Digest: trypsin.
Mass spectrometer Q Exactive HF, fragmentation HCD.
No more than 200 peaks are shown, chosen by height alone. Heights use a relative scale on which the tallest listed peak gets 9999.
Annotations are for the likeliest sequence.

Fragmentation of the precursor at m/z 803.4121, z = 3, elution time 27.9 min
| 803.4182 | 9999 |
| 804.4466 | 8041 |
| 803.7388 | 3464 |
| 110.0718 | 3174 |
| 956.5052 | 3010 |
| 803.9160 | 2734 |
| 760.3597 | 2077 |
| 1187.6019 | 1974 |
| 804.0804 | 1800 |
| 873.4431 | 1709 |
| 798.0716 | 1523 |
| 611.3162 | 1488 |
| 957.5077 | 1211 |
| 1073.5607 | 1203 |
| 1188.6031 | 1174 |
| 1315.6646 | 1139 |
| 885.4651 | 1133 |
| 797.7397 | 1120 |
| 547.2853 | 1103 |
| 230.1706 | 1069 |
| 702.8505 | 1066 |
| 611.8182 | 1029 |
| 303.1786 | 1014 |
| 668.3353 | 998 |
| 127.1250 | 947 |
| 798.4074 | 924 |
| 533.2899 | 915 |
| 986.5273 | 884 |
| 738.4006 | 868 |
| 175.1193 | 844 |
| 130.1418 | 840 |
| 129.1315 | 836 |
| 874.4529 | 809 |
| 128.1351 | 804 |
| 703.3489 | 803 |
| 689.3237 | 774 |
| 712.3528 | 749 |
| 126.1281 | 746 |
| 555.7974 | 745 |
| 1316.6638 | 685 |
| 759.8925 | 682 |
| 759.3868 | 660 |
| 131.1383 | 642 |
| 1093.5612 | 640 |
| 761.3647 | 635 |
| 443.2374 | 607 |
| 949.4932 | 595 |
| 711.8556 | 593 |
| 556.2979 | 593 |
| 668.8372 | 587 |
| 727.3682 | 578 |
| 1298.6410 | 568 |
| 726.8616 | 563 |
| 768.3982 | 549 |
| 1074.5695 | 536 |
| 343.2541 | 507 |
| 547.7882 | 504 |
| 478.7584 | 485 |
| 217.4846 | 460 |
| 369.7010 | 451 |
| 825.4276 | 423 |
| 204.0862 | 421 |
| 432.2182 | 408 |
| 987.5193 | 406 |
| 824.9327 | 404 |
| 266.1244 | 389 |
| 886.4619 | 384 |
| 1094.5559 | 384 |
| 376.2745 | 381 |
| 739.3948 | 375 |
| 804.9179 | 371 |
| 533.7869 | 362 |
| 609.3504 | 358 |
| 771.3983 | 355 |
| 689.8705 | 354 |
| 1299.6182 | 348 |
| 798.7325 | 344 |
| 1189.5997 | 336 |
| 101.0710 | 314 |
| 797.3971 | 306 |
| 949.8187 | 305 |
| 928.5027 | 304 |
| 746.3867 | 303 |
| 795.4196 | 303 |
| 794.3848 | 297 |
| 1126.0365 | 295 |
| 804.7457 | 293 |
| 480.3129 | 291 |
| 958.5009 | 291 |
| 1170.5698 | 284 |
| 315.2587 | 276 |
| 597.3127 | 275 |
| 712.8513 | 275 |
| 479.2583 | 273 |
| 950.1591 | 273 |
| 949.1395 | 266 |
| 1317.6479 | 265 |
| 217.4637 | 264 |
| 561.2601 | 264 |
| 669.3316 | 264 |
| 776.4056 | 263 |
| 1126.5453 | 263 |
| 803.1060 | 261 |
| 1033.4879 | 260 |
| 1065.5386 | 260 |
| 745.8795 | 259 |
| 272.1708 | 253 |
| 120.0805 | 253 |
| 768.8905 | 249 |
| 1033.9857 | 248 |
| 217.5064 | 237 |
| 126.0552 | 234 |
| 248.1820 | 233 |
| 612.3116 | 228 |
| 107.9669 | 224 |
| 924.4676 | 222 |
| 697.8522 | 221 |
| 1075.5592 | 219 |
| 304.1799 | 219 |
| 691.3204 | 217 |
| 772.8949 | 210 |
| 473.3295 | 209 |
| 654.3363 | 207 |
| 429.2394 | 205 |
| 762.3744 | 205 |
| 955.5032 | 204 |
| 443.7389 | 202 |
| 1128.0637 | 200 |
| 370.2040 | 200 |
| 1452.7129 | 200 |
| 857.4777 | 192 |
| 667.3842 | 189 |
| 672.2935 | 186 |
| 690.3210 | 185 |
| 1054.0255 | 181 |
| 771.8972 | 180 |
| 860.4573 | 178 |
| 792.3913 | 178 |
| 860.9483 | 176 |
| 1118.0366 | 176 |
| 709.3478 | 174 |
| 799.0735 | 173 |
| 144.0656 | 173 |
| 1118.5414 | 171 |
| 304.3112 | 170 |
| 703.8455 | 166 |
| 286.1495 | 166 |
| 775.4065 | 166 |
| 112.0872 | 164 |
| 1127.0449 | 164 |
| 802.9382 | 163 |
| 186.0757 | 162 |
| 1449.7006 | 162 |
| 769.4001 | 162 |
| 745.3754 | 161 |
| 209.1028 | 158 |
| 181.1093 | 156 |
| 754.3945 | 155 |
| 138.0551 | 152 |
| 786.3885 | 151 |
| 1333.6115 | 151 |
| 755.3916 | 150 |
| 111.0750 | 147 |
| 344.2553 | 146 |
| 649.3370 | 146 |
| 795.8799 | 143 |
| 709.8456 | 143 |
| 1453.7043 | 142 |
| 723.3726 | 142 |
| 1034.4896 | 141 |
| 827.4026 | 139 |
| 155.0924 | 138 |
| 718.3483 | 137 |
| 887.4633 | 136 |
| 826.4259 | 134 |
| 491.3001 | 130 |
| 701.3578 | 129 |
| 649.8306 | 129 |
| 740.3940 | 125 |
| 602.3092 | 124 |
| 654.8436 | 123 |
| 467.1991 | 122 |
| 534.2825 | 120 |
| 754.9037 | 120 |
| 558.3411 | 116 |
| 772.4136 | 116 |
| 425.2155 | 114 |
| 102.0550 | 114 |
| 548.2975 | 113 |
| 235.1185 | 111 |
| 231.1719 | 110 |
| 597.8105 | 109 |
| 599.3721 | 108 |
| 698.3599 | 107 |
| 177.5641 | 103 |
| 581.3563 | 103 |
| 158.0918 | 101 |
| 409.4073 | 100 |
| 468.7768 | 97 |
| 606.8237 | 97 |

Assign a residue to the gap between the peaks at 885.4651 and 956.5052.
The distance between the peaks is 71.0401, which fits the residue mass of alanine (A), 71.0371.

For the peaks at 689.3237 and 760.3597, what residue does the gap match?
The gap comes to 71.0360. The residue that fits is alanine (A), residue mass 71.0371.

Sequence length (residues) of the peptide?
Peptide length = 18 residues.

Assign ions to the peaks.
175.1193 -> y1 +R; 303.1786 -> y2 +Q; 432.2182 -> y3 +E; 561.2601 -> y4 +E; 689.3237 -> y5 +Q; 760.3597 -> y6 +A; 873.4431 -> y7 +L; 986.5273 -> y8 +L; 1073.5607 -> y9 +S; 1187.6019 -> y10 +N; 1315.6646 -> y11 +Q; 1452.7129 -> y12 +H; 726.8616 -> y12++; 1033.4879 -> y17++; 343.2541 -> b1 +[+229.1629]-I; 480.3129 -> b2 +H; 609.3504 -> b3 +E; 738.4006 -> b4 +E; 369.7010 -> b4++; 885.4651 -> b5 +F; 443.2374 -> b5++; 956.5052 -> b6 +A; 478.7584 -> b6++; 1093.5612 -> b7 +H; 547.2853 -> b7++; 611.3162 -> b8++ +Q; 668.3353 -> b9++ +N; 711.8556 -> b10++ +S; 768.3982 -> b11++ +L; 824.9327 -> b12++ +L; 860.4573 -> b13++ +A; 158.0918 -> y1-NH3; 286.1495 -> y2-NH3; 672.2935 -> y5-NH3; 1170.5698 -> y10-NH3; 1298.6410 -> y11-NH3; 649.3370 -> y11-H2O++; 649.8306 -> y11-NH3++; 718.3483 -> y12-NH3++; 827.4026 -> y14-NH3++; 1075.5592 -> b7-H2O; 602.3092 -> b8-H2O++; 1317.6479 -> b9-H2O; 702.8505 -> b10-H2O++; 759.3868 -> b11-H2O++; 759.8925 -> b11-NH3++; 315.2587 -> a1; 581.3563 -> a3; 857.4777 -> a5; 797.3971 -> precursor-H2O+++; 797.7397 -> precursor-NH3+++; 181.1093 -> int(AH-CO); 209.1028 -> int(AH); 266.1244 -> int(HQ); 467.1991 -> int(HQNS); 101.0710 -> immonium Q; 102.0550 -> immonium E; 110.0718 -> immonium H; 112.0872 -> immonium R-NH3; 120.0805 -> immonium F; 230.1706 -> intact tag; 126.1281 -> reporter; 127.1250 -> reporter; 128.1351 -> reporter; 129.1315 -> reporter; 130.1418 -> reporter; 131.1383 -> reporter; 111.0750 -> immonium H isotope; 231.1719 -> intact tag isotope; 304.1799 -> y2 isotope; 344.2553 -> b1 isotope; 370.2040 -> b4++ isotope; 443.7389 -> b5++ isotope; 479.2583 -> b6++ isotope; 547.7882 -> b7++ isotope; 611.8182 -> b8++ isotope; 668.8372 -> b9++ isotope; 690.3210 -> y5 isotope; 703.3489 -> b10-H2O++ isotope; 703.8455 -> b10-H2O++ 2nd isotope; 712.3528 -> b10++ isotope; 712.8513 -> b10++ 2nd isotope; 727.3682 -> y12++ isotope; 761.3647 -> y6 isotope; 762.3744 -> y6 2nd isotope; 798.0716 -> precursor-NH3+++ isotope; 798.4074 -> precursor-NH3+++ 2nd isotope; 825.4276 -> b12++ isotope; 874.4529 -> y7 isotope; 886.4619 -> b5 isotope; 887.4633 -> b5 2nd isotope; 957.5077 -> b6 isotope; 1033.9857 -> y17++ isotope; 1034.4896 -> y17++ 2nd isotope; 1074.5695 -> y9 isotope; 1094.5559 -> b7 isotope; 1188.6031 -> y10 isotope; 1189.5997 -> y10 2nd isotope; 1316.6638 -> y11 isotope; 1453.7043 -> y12 isotope

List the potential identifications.
- [+229.1629]-IHEEFAHQNSLLAQEEQR | 99%

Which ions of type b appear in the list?
b1, b2, b3, b4, b5, b6, b7, b8, b9, b10, b11, b12 and b13.

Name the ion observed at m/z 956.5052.
Peak m/z 956.5052 -> b6: the first 6 residues (IHEEFA), charge 1+.

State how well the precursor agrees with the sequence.
Theory gives m/z 803.4101; the error is then +2.5 ppm.